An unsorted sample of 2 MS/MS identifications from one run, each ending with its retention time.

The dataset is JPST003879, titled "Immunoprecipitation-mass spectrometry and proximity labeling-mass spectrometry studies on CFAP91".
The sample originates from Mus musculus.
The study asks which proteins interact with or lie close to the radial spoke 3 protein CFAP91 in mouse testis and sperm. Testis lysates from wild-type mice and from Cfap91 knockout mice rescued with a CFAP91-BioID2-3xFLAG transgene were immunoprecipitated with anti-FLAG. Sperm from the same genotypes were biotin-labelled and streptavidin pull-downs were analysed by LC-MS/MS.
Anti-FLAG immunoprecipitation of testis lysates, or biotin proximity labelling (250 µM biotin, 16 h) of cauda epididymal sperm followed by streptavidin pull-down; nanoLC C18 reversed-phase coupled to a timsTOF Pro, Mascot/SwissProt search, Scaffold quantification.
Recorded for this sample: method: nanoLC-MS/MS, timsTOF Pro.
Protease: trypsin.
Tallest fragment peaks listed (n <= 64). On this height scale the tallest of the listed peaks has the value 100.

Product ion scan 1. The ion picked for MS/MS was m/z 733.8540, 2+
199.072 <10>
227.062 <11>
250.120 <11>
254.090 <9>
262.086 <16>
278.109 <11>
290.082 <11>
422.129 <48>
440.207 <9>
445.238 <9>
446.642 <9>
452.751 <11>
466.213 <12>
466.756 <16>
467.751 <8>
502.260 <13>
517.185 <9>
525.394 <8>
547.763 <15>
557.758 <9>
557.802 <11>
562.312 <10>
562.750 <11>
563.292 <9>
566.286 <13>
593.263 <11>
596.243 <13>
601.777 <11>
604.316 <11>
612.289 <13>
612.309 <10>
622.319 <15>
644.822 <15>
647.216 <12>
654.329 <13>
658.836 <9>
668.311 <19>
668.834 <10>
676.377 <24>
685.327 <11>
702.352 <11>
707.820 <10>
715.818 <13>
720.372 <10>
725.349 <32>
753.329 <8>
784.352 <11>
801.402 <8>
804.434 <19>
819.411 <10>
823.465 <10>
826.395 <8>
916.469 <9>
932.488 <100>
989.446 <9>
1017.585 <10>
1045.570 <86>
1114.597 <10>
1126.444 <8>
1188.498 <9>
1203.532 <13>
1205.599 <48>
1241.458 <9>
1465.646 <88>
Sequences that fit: {"IPQSHIQQIC(cam)EN": "secure, 99%"}
Fragment matches: y3 = 422.129 | b5 = 563.292 | b6 = 676.377 | b7 = 804.434 | b8 = 932.488 | b8(2+) = 466.756 | b9 = 1045.570 | b10 = 1205.599 | y11-18(2+) = 668.311 | b11-18(2+) = 658.836 | a9 = 1017.585 | precursor-17(2+) = 725.349
Retention time: 6.6 min

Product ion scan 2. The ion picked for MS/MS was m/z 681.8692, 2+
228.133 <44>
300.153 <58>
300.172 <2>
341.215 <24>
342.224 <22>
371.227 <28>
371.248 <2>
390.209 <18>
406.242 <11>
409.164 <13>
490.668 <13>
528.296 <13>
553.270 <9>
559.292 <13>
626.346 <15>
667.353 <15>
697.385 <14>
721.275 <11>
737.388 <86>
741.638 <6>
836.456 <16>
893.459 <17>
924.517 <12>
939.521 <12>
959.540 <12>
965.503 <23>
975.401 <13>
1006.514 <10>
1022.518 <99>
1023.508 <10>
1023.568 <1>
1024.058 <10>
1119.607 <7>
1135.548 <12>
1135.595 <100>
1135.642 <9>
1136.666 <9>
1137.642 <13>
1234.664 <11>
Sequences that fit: {"(cam)-AVLGEVALYSGAR": "probable, 85%", "another sequence or form": "outside chance, 15%"}
Fragment matches: y4 = 390.209 | y5 = 553.270 | y7 = 737.388 | y8 = 836.456 | y9 = 965.503 | y10 = 1022.518 | y11 = 1135.595 | y12 = 1234.664 | b2 = 228.133 | b3 = 341.215 | b6 = 626.346 | b7 = 697.385 | y11-18(2+) = 559.292 | internal LGE = 300.153
Retention time: 11.8 min